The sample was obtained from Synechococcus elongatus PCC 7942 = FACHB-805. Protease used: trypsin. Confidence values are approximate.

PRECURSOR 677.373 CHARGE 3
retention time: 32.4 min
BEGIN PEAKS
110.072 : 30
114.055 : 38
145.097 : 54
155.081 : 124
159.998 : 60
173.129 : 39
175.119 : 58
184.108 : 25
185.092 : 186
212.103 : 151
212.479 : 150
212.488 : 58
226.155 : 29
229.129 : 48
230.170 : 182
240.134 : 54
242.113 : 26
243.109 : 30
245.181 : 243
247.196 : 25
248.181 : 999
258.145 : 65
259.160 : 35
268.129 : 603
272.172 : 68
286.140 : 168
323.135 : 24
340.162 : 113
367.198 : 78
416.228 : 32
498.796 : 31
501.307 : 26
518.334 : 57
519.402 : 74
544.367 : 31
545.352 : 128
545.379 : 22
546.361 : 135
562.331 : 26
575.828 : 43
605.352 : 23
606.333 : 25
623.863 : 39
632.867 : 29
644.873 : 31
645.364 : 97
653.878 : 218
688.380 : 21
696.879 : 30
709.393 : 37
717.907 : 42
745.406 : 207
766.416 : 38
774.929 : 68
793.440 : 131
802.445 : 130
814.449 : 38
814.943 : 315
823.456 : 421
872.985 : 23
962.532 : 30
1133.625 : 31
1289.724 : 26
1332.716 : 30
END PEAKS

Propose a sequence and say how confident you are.
[Acetyl]-AATVPNQPAAAPARPFRPR, probability 0.99

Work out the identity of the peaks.
b(1) = 114.055; y(1) = 175.119; int(PN-CO) = 184.108; b(2) = 185.092; int(PN) = 212.103; int(PAA) = 240.134; int(NQ) = 243.109; a(3) = 258.145; b(3)-H2O = 268.129; y(2) = 272.172; b(3) = 286.140; int(PNQ) = 340.162; b(4)-H2O = 367.198; y(8)(2+) = 498.796; y(11)(2+) = 605.352; y(12)-NH3(2+) = 645.364; y(12)(2+) = 653.878; y(13)-NH3(2+) = 709.393; y(13)(2+) = 717.907; y(14)-NH3(2+) = 766.416; y(14)(2+) = 774.929; y(15)-NH3(2+) = 814.943; y(15)(2+) = 823.456; y(16)(2+) = 872.985; y(12)-NH3 = 1289.724

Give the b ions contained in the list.
b1, b2 and b3.